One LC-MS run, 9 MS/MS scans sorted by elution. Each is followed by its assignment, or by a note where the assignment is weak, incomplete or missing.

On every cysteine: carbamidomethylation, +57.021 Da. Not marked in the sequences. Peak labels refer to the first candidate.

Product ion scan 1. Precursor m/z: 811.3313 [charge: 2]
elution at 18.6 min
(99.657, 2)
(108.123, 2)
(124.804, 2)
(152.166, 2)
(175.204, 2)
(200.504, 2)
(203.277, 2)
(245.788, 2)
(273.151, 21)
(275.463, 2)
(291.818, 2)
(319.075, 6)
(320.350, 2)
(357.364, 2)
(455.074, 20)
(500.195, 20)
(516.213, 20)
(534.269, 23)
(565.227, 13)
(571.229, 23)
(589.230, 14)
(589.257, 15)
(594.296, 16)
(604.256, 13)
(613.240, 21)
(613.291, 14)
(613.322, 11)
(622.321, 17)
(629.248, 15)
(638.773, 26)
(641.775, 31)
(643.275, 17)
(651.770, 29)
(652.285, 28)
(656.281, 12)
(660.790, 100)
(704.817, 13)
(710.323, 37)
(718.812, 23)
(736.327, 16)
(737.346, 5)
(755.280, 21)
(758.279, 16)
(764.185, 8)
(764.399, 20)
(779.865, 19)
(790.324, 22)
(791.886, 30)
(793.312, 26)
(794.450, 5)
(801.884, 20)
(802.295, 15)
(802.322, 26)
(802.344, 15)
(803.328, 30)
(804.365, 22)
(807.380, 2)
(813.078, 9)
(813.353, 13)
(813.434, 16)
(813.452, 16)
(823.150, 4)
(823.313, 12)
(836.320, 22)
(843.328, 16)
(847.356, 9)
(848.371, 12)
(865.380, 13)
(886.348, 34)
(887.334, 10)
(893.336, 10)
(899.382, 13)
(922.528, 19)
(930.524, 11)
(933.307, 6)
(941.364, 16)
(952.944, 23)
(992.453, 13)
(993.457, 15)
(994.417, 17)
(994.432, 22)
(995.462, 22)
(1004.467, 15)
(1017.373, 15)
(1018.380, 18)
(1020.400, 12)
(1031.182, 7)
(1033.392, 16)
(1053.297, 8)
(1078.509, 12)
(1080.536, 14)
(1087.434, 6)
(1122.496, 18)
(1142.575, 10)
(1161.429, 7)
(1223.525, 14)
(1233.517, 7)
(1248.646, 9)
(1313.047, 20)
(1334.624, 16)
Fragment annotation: 736.327 y6 | 1223.525 y10 | 660.790 y11++ +P | 500.195 b5 | 629.248 b6 +E | 758.279 b7 +E | 886.348 b8 +Q | 1017.373 b9 +M | 847.356 y7-NH3 | 652.285 y11-NH3++ | 802.322 precursor-H2O++ | 1018.380 b9 M+1
Proposed peptide: DADPTEEQMAETER 0.98

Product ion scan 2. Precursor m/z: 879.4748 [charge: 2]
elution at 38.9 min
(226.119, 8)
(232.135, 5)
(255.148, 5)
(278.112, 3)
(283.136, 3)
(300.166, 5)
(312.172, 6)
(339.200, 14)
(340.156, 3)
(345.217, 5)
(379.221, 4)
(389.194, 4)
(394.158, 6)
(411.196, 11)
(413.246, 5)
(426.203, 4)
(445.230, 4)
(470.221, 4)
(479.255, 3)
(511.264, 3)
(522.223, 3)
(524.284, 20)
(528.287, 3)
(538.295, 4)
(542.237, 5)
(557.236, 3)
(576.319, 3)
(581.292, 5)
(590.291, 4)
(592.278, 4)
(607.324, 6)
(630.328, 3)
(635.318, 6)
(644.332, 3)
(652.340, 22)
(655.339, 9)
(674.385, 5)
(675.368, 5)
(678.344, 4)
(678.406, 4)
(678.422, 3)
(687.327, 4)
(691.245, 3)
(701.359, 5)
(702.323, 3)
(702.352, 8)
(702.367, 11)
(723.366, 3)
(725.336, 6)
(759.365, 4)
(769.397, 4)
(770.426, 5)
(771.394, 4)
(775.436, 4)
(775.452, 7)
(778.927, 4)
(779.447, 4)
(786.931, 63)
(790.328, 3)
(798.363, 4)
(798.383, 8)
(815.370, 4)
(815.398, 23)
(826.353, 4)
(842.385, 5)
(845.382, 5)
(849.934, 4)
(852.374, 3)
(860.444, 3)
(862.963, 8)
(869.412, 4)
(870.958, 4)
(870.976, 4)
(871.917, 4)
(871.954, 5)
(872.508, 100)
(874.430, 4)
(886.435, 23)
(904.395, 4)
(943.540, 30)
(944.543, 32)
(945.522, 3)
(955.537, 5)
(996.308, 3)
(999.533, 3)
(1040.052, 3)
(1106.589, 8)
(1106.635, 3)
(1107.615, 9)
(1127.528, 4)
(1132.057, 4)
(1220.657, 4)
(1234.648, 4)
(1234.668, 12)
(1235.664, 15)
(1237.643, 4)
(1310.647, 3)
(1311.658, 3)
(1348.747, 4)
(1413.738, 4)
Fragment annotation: 232.135 y2 +GR | 345.217 y3 +I | 678.406 y6 +PHV | 775.452 y7 +P | 872.508 y8 +P | 943.540 y9 +A | 1106.589 y10 +Y | 1234.668 y12 +GA | 674.385 y13++ +L | 786.931 y15++ +PQ | 283.136 b3 +ANP | 411.196 b4 +Q | 524.284 b5 +L | 581.292 b6 +G | 652.340 b7 +A | 815.398 b8 +Y | 886.435 b9 +A | 1413.738 b14 | 635.318 b7-NH3 | 798.383 b8-NH3 | 869.412 b9-NH3 | 255.148 a3 | 870.958 precursor-NH3++ | 226.119 int. PQ | 339.200 int. PQL | 528.287 int. PPPHV | 944.543 y9 M+1 | 1235.664 y12 M+1
Proposed peptide: ANPQLGAYAPPPHVIGR 0.99

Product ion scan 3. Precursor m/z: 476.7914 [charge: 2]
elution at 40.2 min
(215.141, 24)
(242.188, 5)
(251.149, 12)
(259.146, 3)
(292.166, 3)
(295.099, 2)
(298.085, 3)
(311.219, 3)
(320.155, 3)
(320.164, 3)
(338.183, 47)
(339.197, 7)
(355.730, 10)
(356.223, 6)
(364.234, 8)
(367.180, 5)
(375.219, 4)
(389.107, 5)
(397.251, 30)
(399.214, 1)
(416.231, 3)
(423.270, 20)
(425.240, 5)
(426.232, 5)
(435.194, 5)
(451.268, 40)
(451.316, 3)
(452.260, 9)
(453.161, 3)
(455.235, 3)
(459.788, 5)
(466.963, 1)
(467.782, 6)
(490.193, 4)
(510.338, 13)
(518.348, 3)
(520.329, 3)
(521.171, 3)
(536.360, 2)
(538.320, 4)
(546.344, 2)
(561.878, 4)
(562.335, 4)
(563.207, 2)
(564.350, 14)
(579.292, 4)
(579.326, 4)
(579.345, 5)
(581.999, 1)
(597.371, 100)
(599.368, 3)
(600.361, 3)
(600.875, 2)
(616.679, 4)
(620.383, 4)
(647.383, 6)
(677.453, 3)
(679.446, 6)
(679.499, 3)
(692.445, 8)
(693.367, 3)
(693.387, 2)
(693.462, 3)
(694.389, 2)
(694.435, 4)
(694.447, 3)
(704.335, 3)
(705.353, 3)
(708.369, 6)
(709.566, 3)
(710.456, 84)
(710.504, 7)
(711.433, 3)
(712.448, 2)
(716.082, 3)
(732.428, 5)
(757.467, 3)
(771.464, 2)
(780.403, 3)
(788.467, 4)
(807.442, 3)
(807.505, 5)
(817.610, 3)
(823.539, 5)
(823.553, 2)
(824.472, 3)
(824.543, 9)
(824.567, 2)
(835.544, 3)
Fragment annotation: 397.251 y3 +HIK | 510.338 y4 +L | 597.371 y5 +S | 710.456 y6 +I | 355.730 y6++ | 823.539 y7 +L | 693.387 b6 | 242.188 y2-H2O | 692.445 y6-H2O | 425.240 b4-H2O | 538.320 b5-H2O | 788.467 b7-H2O | 215.141 a2 | 467.782 precursor-H2O++ | 251.149 int. LH | 338.183 int. SLH | 364.234 int. LHI | 451.268 int. ISLH
Proposed peptide: ELISLHIK 0.99

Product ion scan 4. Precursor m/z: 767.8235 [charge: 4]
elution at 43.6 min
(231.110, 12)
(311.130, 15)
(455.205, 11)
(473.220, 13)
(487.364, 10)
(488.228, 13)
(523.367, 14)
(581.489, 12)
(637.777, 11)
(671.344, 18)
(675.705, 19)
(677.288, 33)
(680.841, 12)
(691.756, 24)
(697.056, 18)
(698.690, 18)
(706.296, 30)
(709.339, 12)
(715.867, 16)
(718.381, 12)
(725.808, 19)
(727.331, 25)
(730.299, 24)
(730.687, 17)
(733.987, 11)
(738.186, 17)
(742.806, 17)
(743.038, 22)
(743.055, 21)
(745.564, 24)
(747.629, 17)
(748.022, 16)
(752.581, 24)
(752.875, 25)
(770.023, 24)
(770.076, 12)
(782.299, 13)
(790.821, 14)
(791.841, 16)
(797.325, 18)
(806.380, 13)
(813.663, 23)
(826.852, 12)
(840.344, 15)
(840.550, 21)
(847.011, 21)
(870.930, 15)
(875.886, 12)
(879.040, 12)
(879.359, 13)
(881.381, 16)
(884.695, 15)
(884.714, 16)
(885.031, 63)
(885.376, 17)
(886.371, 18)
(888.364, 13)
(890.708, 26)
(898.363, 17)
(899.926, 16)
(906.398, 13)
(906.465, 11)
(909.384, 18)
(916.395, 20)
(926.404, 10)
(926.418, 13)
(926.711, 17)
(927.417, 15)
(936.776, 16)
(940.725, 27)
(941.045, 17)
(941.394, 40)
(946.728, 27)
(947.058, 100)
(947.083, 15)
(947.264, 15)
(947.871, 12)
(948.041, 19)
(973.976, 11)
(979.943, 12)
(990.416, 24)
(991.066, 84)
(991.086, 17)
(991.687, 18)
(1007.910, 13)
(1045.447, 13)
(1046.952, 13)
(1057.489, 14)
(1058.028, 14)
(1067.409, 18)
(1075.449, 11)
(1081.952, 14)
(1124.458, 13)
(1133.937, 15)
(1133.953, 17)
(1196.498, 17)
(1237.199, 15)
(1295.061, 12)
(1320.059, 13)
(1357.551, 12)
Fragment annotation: 677.288 y6 | 881.381 y8 +GF | 1133.953 y19++ | 884.695 y23+++ | 946.728 y24+++ +W | 990.416 y25+++ +M | 743.055 y25++++ | 1196.498 b20++
Proposed peptide: VMWNTAVHSEFM[+15.9949]HDHADYGFPSCEGK 0.50; VM[+15.9949]WNTAVHSEFMHDHADYGFPSCEGK 0.10

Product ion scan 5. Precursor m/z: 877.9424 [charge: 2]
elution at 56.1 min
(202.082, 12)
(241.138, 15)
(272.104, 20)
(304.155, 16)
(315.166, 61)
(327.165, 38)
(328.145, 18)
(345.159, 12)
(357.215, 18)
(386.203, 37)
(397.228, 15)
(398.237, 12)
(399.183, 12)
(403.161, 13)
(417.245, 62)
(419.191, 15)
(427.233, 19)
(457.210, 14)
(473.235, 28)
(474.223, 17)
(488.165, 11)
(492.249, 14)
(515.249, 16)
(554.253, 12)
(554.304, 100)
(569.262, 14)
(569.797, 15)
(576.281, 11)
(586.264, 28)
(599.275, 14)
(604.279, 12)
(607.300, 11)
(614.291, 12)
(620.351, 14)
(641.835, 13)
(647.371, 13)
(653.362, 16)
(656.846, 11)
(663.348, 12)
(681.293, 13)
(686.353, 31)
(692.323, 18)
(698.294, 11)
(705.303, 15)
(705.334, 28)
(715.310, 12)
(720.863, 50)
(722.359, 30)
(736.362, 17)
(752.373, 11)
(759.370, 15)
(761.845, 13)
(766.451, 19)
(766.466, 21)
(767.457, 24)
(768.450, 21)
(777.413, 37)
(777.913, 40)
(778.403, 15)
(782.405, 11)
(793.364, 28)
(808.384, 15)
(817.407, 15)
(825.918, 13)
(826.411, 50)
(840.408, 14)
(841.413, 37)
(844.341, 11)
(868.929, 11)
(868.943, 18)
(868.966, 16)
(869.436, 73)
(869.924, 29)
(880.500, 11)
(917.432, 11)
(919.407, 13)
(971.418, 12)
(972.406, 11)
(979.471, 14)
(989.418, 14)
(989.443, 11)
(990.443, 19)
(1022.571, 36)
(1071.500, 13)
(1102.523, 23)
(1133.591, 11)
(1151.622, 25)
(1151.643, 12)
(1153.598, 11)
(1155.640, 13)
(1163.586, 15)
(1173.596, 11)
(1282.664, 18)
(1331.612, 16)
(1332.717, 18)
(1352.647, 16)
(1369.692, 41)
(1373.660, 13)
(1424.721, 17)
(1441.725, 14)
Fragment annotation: 417.245 y3 +LER | 554.304 y4 +H | 653.362 y5 +V | 766.451 y6 +I | 1022.571 y8 +QQ | 1151.622 y9 +E | 1282.664 y10 +M | 641.835 y10++ | 1369.692 y11 +S | 720.863 y12++ +A | 777.413 y13++ +L | 202.082 b2 +SN | 315.166 b3 +L | 386.203 b4 +A | 473.235 b5 +S | 604.279 b6 +M | 989.443 b9 +EQQ | 1102.523 b10 +I | 1133.591 y9-H2O | 1352.647 y11-NH3 | 825.918 y14-NH3++ | 586.264 b6-H2O | 715.310 b7-H2O | 844.341 b8-NH3 | 971.418 b9-H2O | 972.406 b9-NH3 | 576.281 a6 | 868.943 precursor-H2O++ | 869.436 precursor-NH3++ | 777.913 y13++ M+1
Proposed peptide: SNLASMEQQIVHLER 0.99

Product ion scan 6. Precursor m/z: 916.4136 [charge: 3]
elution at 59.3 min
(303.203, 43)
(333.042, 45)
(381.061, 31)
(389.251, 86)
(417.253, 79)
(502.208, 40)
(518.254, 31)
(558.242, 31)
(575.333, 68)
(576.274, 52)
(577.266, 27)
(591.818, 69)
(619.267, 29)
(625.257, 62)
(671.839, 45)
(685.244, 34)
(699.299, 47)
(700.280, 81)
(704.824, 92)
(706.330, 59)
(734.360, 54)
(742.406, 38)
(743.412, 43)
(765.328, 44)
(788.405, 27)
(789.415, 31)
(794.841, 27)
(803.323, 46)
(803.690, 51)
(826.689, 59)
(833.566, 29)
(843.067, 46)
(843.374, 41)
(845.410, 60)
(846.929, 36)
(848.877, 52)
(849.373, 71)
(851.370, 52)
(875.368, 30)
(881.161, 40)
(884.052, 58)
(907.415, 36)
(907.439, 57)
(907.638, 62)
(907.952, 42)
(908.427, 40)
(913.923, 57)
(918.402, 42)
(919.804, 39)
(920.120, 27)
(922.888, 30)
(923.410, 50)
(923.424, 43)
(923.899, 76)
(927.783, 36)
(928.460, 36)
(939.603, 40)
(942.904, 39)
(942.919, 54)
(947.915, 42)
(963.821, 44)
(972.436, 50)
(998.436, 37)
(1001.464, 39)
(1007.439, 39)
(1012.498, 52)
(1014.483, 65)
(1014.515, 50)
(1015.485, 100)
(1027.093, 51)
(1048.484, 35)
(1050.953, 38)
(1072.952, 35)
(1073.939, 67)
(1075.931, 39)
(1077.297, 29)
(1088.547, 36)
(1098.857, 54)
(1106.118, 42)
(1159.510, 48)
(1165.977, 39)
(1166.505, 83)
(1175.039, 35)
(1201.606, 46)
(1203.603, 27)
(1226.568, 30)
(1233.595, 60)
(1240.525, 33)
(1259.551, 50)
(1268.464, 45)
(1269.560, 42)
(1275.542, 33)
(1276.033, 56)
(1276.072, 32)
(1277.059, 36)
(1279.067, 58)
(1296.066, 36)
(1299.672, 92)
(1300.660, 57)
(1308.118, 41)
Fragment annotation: 1014.483 y9 | 576.274 y10++ +H | 704.824 y12++ +QE | 942.919 y16++ | 1007.439 y17++ +E | 1072.952 y18++ +M | 1165.977 y19++ +W | 826.689 y20+++ +F | 417.253 b4 | 734.360 b6 +WM | 998.436 y17-H2O++ | 845.410 b7-H2O
Proposed peptide: VVAFWMEHSHDQEHGGFFTCLGR 0.90

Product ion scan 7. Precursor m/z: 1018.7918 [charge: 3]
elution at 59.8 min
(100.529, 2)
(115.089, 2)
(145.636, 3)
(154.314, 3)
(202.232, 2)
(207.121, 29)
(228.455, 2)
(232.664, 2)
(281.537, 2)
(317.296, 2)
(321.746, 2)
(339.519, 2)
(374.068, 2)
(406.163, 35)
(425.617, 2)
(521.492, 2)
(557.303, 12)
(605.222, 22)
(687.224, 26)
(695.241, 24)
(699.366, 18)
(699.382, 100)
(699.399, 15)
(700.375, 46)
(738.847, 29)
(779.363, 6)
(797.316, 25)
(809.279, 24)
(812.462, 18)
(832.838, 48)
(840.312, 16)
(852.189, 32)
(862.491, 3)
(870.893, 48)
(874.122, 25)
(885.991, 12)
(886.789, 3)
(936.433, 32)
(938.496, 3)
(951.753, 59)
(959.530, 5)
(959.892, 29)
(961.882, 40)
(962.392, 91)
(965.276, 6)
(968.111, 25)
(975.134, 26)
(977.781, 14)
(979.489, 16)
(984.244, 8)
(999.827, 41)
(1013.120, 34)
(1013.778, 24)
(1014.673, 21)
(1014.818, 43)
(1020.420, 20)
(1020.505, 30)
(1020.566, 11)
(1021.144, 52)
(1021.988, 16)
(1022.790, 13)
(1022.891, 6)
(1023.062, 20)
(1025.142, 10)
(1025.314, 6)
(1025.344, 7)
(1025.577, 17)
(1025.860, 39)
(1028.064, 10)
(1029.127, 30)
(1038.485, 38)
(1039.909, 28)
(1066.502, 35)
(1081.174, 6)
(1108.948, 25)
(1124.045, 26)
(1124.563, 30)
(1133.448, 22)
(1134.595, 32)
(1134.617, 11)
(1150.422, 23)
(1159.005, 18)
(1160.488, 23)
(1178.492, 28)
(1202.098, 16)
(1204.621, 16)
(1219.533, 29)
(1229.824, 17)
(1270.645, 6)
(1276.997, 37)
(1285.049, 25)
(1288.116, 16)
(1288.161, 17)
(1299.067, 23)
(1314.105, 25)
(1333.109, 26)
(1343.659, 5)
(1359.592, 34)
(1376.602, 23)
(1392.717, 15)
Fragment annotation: 699.382 y6 | 812.462 y7 +L | 959.530 y8 +F | 1204.621 y11 +ASS | 695.241 b7 | 809.279 b8 +N | 832.838 b15++ | 1178.492 b21++ | 1376.602 b25++ | 1066.502 y18-NH3++ | 1039.909 b19-NH3++ | 1013.120 precursor-NH3+++
Proposed peptide: GAMMGCSNPHPHCQVWASSFLPDIAQR 0.90

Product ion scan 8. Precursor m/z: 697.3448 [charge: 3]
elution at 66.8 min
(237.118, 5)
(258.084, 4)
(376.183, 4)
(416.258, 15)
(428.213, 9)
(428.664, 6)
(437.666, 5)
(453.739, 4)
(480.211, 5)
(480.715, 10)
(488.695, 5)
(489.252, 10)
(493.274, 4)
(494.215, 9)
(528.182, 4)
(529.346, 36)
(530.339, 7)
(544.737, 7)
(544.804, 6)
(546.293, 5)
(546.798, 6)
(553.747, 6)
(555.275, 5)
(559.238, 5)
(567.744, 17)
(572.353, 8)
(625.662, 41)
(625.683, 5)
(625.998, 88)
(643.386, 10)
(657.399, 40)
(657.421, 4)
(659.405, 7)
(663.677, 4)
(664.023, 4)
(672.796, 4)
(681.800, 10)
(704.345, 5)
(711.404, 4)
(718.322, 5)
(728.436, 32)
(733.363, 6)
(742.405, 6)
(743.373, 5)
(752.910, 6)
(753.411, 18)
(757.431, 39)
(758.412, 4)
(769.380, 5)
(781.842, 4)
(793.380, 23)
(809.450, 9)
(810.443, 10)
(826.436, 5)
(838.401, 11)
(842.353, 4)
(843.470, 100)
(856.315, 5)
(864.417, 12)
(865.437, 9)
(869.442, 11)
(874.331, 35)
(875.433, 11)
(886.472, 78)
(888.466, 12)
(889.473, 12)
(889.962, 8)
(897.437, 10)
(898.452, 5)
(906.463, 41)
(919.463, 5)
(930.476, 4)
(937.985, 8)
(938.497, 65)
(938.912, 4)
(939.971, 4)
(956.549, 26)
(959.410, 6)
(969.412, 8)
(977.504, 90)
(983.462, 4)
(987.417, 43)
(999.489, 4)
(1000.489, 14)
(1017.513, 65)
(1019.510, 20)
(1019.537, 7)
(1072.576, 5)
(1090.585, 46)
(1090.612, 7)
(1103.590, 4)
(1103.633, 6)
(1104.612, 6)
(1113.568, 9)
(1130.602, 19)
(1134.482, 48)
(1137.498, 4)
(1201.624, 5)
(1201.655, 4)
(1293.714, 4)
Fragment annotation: 416.258 y3 +LQR | 529.346 y4 +L | 657.399 y5 +Q | 728.436 y6 +A | 843.470 y7 +D | 956.549 y8 +L | 1103.633 y9 +F | 874.331 b8 | 437.666 b8++ | 987.417 b9 +L | 494.215 b9++ | 1134.482 b10 +F | 567.744 b10++ | 681.800 b12++ +LD | 711.404 y6-NH3 | 826.436 y7-NH3 | 856.315 b8-H2O | 428.664 b8-H2O++ | 969.412 b9-H2O | 559.238 b10-NH3++ | 672.796 b12-H2O++ | 376.183 int. DLF | 428.213 int. LDAQ
Proposed peptide: EGSFHSNDLFLDAQLLQR 0.90

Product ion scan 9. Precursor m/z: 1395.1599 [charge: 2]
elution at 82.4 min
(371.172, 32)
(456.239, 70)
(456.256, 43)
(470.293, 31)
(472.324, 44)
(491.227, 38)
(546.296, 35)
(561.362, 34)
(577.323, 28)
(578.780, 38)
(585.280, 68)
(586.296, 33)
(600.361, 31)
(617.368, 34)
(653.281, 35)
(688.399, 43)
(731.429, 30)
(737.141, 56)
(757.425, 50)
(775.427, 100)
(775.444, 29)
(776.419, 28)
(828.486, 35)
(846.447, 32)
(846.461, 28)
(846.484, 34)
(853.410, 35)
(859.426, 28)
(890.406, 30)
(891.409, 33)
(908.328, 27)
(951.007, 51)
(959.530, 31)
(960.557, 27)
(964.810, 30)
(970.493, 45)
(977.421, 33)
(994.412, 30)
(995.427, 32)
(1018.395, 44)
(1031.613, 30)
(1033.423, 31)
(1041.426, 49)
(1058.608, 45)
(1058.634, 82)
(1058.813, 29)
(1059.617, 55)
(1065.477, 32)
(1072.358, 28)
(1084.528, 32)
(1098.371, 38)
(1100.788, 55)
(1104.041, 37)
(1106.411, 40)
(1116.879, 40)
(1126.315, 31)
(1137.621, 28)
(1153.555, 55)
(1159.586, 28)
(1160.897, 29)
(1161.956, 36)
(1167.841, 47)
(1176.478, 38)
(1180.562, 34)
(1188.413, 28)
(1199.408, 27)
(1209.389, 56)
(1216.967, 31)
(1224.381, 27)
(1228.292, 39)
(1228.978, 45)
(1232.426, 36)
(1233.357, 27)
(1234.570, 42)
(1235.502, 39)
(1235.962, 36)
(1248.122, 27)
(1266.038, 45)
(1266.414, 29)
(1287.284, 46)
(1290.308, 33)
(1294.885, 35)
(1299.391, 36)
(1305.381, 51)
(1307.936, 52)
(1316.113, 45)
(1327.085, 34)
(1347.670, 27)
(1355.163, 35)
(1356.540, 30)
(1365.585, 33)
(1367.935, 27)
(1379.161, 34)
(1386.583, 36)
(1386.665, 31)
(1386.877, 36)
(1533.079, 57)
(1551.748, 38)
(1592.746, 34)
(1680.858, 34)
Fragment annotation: 456.239 y4 | 585.280 y5 +E | 1356.540 y11 | 617.368 b6 | 688.399 b7 +A | 775.427 b8 +S | 846.461 b9 +A | 1058.608 b11 +LV | 757.425 b8-H2O | 1059.617 b11 M+1
Proposed peptide: SVLFAVASALVNCTNSYDYEEPDPK 0.90

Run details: Biological source: Homo sapiens. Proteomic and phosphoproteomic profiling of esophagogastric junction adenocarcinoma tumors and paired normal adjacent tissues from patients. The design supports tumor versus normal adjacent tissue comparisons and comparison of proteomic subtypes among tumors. Sample details: material: esophagogastric junction tissue. Proteins were digested with trypsin. Note that the instrument was autoflex.